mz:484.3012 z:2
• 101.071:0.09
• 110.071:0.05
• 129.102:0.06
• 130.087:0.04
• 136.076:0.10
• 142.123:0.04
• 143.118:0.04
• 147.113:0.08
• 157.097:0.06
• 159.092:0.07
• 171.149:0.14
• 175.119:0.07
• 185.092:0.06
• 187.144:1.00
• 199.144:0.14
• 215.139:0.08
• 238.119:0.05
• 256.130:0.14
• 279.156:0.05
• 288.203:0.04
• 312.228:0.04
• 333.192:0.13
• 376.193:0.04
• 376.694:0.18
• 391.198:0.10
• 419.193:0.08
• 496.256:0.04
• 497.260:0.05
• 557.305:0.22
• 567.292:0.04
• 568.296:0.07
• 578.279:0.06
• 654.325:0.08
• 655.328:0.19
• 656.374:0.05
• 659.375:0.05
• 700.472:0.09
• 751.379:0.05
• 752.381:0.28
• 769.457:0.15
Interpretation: VVIVPVEGR
Confidence: near certain
Competing matches: none close
Formula: C44H78N12O12
Calculated monoisotopic mass: 966.5862 Da
Mass error: +1.7 ppm
Matched intensity: 20%
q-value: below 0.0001
Observed mass: 966.588 Da
Order not shown by the fragments: P5-G8
Identified fragments: 171.15 (a2) | 175.12 (y1) | 199.14 (b2) | 279.16 (y5²⁺) | 312.23 (b3) | 557.31 (y5) | 656.37 (y6) | 769.46 (y7)

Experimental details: Protease used: trypsin. Fragmentation used: HCD.